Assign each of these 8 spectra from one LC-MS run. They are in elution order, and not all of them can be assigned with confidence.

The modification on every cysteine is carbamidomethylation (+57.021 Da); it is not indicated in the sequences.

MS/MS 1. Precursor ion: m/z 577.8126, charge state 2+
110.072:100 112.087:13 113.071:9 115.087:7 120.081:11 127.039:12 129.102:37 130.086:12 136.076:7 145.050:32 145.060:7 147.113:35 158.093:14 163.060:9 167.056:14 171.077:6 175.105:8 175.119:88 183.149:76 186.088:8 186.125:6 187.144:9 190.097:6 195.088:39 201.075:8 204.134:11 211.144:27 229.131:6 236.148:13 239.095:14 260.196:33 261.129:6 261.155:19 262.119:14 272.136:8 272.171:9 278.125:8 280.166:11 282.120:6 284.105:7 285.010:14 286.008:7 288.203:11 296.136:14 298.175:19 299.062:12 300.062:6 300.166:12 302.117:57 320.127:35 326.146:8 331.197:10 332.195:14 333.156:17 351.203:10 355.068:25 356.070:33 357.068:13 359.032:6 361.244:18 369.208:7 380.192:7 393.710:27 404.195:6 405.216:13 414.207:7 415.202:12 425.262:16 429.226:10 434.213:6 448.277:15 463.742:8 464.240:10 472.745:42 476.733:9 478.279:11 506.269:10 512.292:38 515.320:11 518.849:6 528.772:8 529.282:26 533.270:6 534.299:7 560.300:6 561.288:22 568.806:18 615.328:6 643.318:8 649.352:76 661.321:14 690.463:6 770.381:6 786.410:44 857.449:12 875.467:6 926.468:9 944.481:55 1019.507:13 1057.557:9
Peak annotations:
175.119  y1 +R
288.203  y2 +I
425.262  y3 +H
512.292  y4 +S
649.352  y5 +H
786.410  y6 +H
393.710  y6^2
857.449  y7 +A
429.226  y7^2
944.481  y8 +S
472.745  y8^2
1057.557  y9 +L
529.282  y9^2
211.144  b2 +PL
298.175  b3 +S
369.208  b4 +A
506.269  b5 +H
434.213  b8^2 +HSH
158.093  y1-NH3
926.468  y8-H2O
463.742  y8-H2O^2
280.166  b3-H2O
351.203  b4-H2O
183.149  a2
478.279  a5
568.806  precursor-H2O^2
278.125  internal SAH-H2O
296.136  internal SAH
110.072  imm(H)
112.087  imm(R-NH3)
Best candidate: PLSAHHSHIR
Confidence in the match: 99%
Order taken from the database: none

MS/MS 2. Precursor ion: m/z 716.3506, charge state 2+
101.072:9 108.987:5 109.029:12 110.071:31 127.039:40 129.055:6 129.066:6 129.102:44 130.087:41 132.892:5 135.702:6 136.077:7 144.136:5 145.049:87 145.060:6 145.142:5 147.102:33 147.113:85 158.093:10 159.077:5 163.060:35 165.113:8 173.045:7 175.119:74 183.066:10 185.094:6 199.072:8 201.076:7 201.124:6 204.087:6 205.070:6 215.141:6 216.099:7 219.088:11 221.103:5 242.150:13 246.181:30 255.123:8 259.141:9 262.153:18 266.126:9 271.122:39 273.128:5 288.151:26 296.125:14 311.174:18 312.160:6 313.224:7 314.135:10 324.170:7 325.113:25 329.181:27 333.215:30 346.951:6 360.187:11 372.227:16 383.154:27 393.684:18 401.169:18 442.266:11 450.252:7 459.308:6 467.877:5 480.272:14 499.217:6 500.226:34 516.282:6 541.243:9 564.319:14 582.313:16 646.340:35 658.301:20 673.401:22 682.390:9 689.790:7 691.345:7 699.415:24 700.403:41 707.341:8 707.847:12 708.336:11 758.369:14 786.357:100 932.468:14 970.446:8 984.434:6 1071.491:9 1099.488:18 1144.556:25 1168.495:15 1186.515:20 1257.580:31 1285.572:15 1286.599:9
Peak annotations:
147.113  y1 +K
246.181  y2 +V
333.215  y3 +S
646.340  y6 +PSE
932.468  y9 +SAQ
1144.556  y11 +PD
288.151  b2 +MR
500.226  b4 +PD
658.301  b6 +SA
786.357  b7 +Q
393.684  b7^2
970.446  b9 +PS
1099.488  b10 +E
1186.515  b11 +S
1285.572  b12 +V
129.102  y1-H2O
130.087  y1-NH3
271.122  b2-NH3
541.243  b10-H2O^2
1168.495  b11-H2O
758.369  a7
1071.491  a10
707.341  precursor-H2O^2
707.847  precursor-NH3^2
296.125  internal PSE-H2O
314.135  internal PSE
401.169  internal PSES
499.217  internal PDSAQ
101.072  imm(Q)
Best candidate: MRPDSAQPSESVK
Confidence in the match: 99%
Cleavage: one end was not made by the enzyme
Order taken from the database: M1-R2, P3-D4, S5-A6, P8-S9

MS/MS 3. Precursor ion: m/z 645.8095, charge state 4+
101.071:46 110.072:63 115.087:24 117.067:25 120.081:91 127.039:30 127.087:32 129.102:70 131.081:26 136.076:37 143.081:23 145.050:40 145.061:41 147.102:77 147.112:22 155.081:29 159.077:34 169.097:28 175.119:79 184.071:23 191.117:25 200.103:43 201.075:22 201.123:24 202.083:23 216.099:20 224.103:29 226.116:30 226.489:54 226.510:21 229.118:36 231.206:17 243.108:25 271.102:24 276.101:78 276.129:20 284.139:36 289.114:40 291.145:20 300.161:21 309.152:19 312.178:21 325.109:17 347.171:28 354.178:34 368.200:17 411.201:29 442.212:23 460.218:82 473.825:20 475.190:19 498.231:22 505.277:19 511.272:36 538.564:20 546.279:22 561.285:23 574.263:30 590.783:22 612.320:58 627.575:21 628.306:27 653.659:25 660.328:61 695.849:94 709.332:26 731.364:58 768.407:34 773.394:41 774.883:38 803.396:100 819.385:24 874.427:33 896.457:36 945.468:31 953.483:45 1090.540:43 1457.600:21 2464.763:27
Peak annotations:
175.119  y1 +R
312.178  y2 +H
511.272  y5 +GAA
612.320  y6 +T
768.407  y8 +GV
896.457  y9 +Q
953.483  y10 +G
1090.540  y11 +H
660.328  y14^2 +SAA
695.849  y15^2 +A
731.364  y16^2 +A
774.883  y17^2 +S
803.396  y18^2 +G
653.659  y22^3
145.061  b2 +SG
202.083  b3 +G
289.114  b4 +S
184.071  b3-H2O
271.102  b4-H2O
475.190  b6-H2O
117.067  a2
200.103  internal GAA
216.099  internal GSA
226.116  internal AGP
243.108  internal GQG
354.178  internal PAGQ
411.201  internal PAGQG
498.231  internal PAGQGS
101.071  imm(Q)
110.072  imm(H)
120.081  imm(F)
Best candidate: SGGSFGAGPAGQGSAASAAHGQGVTGAAHR picked at isotope +1
Confidence in the match: 99%
Order taken from the database: S1-G2, F5-G8, P9-Q12, S17-A19, G23-V24, G26-A28

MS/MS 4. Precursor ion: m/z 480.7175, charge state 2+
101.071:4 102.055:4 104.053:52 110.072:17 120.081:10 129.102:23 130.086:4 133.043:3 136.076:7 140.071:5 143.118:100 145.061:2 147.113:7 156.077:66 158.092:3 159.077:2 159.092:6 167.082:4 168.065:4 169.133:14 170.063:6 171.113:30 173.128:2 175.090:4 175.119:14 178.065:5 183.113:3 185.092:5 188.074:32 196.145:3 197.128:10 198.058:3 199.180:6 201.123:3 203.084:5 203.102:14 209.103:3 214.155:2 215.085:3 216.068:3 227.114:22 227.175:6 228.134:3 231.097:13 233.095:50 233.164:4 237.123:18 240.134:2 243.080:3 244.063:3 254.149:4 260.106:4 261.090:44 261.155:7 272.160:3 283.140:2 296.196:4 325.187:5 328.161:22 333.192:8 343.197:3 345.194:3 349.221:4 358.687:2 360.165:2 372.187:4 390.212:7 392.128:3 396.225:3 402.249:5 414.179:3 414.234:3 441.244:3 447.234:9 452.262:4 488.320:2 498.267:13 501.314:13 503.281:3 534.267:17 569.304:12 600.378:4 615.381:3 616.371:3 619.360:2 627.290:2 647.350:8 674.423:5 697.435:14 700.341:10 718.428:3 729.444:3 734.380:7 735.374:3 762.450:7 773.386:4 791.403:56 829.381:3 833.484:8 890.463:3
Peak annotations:
156.077  y1 +H
227.114  y2 +A
328.161  y3 +T
441.244  y4 +I
498.267  y5 +G
569.304  y6 +A
700.341  y7 +M
829.381  y8 +E
261.090  b2 +ME
392.128  b3 +M
209.103  y2-H2O
243.080  b2-H2O
233.095  a2
254.149  internal GIT-H2O
260.106  internal MAG
272.160  internal GIT
343.197  internal AGIT
102.055  imm(E)
104.053  imm(M)
110.072  imm(H)
Best candidate: MEMAGITAH
Confidence in the match: 99%
Cleavage: one end was not made by the enzyme
Order taken from the database: none

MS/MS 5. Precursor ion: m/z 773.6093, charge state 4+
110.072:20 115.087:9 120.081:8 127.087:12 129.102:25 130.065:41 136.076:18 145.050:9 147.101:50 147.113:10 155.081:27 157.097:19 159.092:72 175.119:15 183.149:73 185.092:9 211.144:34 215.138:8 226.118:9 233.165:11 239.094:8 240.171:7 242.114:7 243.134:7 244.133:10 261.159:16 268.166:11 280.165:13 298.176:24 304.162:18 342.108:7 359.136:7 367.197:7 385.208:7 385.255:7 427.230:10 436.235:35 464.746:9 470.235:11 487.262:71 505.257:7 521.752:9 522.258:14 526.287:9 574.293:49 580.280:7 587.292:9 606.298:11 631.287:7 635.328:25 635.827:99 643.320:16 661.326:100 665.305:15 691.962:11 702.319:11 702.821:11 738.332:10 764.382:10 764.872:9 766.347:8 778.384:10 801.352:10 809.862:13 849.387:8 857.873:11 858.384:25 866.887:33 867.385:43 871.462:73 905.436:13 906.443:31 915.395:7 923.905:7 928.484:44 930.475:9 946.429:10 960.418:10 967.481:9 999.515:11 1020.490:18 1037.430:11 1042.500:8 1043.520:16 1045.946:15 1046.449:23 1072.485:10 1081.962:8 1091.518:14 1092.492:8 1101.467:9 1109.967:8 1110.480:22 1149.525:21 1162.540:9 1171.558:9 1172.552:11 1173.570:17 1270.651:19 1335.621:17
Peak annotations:
175.119  y1 +R
487.262  y5
244.133  y5^2
574.293  y6 +S
661.326  y7 +S
871.462  y9 +PL
436.235  y9^2
928.484  y10 +G
464.746  y10^2
999.515  y11 +A
1171.558  y13 +GD
185.092  b2 +SP
242.114  b3 +G
606.298  b7
702.319  b15^2
766.347  b17^2 +AG
809.862  b18^2 +S
866.887  b19^2 +N
1045.946  b22^2 +WGD
1109.967  b24^2 +AG
470.235  y5-NH3
643.320  y7-H2O
427.230  y9-H2O^2
946.429  b11-NH3
801.352  b18-NH3^2
857.873  b19-H2O^2
1037.430  b22-NH3^2
1101.467  b24-NH3^2
157.097  a2
127.087  internal PG-CO
155.081  internal PG
183.149  internal PL-CO
211.144  internal PL
226.118  internal AGP
268.166  internal GPL
280.165  internal PLS-H2O
298.176  internal PLS
359.136  internal WGD
385.208  internal PLSS
110.072  imm(H)
159.092  imm(W)
702.821  b15^2+i
867.385  b19^2+i
1046.449  b22^2+i
1172.552  y13+i
Best candidate: SPGGGLHAQASSHTDAGSNWGDAGPLSSPGGTR picked at isotope +2
Confidence in the match: 70%
Next best: SPGGGLHAQASSHTDAGSN(deam)WGDAGPLSSPGGTR picked at isotope +1 (20%)
A deamidated peptide is hard to tell from a heavier isotope of the unmodified one.

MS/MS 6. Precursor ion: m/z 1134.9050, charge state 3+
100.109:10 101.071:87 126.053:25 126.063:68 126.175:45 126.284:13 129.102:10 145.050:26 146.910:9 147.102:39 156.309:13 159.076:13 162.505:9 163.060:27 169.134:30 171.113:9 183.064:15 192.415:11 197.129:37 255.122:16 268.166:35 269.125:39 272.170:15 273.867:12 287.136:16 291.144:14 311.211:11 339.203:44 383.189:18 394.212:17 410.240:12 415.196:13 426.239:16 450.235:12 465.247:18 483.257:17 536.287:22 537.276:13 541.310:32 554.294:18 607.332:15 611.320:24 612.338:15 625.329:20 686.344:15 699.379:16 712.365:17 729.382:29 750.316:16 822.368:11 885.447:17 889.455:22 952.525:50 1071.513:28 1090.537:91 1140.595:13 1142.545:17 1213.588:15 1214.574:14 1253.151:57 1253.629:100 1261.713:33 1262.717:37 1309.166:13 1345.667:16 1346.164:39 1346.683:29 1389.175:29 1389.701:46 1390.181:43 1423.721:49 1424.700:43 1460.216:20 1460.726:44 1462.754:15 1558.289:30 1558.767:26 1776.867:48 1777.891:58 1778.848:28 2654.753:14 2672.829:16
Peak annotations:
272.170  y2 +PR
541.310  y5 +PTA
612.338  y6 +A
699.379  y7 +S
885.447  y9 +GE
1071.513  y11 +GE
1142.545  y12 +A
1213.588  y13 +A
1423.721  y15 +PL
1776.867  y18 +PQQ
1090.537  y22^2
1253.151  y25^2 +PEV
1345.667  y27^2 +GQ
1389.175  y28^2 +S
1424.700  y29^2 +A
1460.216  y30^2 +A
1558.289  y32^2 +PV
159.076  b2 +AS
287.136  b3 +Q
483.257  b5 +PV
554.294  b6 +A
625.329  b7 +A
712.365  b8 +S
426.239  y4-H2O
269.125  b3-H2O
465.247  b5-H2O
536.287  b6-H2O
537.276  b6-NH3
268.166  internal PVA
339.203  internal QPL
410.240  internal QPLA
101.071  imm(Q)
1346.164  y27^2+i
1460.726  y30^2+i
Best candidate: ASQPVAASGQPEVSTSKPQQPLAAGEGESAPTAPR picked at isotope +1
Confidence in the match: 95%
Order taken from the database: A1-S2, P4-V5, G9-Q10, P11-V13, S14-K17, P18-Q20, P21-L22, G25-E26, G27-E28, P31-A33, P34-R35

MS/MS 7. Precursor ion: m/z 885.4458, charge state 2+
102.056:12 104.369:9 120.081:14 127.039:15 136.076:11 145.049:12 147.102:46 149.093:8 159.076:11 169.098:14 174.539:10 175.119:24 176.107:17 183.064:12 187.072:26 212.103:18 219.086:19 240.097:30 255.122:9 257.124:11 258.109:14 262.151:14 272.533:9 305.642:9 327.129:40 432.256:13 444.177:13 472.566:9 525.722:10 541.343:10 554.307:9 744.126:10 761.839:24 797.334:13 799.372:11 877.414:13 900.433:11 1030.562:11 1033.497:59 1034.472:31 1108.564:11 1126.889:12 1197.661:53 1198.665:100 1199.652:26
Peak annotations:
175.119  y1 +R
262.151  y2 +S
432.256  y4 +AV
1197.661  y12
187.072  b2 +DA
444.177  b4 +EQ
797.334  b8
159.076  a2
102.056  imm(E)
1198.665  y12+i
Best candidate: DAEQQPAGELQAVAVSR picked at isotope +1
Confidence in the match: 80%
Next best: anything else (20%)

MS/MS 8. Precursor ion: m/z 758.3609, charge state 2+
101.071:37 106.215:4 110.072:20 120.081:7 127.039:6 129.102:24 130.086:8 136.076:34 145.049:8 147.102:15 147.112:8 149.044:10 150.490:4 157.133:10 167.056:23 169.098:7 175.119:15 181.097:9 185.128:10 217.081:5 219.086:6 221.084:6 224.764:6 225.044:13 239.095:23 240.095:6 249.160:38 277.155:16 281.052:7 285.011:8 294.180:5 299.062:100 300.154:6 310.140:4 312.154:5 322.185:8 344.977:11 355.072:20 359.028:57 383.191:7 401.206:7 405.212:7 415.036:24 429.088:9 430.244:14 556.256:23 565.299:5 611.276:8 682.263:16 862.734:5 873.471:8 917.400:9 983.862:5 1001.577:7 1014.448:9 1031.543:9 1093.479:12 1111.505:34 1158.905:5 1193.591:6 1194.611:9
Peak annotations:
147.112  y1 +K
430.244  y3 +PW
917.400  y7
1014.448  y8 +P
1111.505  y9 +P
556.256  y9^2
277.155  b2 +YL
405.212  b3 +Q
129.102  y1-H2O
130.086  y1-NH3
611.276  y10-H2O^2
249.160  a2
682.263  internal PPNN(deam)EE
101.071  imm(Q)
136.076  imm(Y)
Best candidate: YLQPPNN(deam)EEPWK
Confidence in the match: 50%
Next best: YLQPPN(deam)NEEPWK (45%)
Localization is not certain.

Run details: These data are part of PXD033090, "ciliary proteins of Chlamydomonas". Biological source: Chlamydomonas reinhardtii. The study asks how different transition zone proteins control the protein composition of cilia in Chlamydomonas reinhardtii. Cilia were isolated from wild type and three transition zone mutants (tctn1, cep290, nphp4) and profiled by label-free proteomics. The sample: strain: 21gr (CC-1690, mt+); genotype: wild type; material: cilia. Digestion: trypsin. Which instrument and fragmentation? Q Exactive HF and HCD.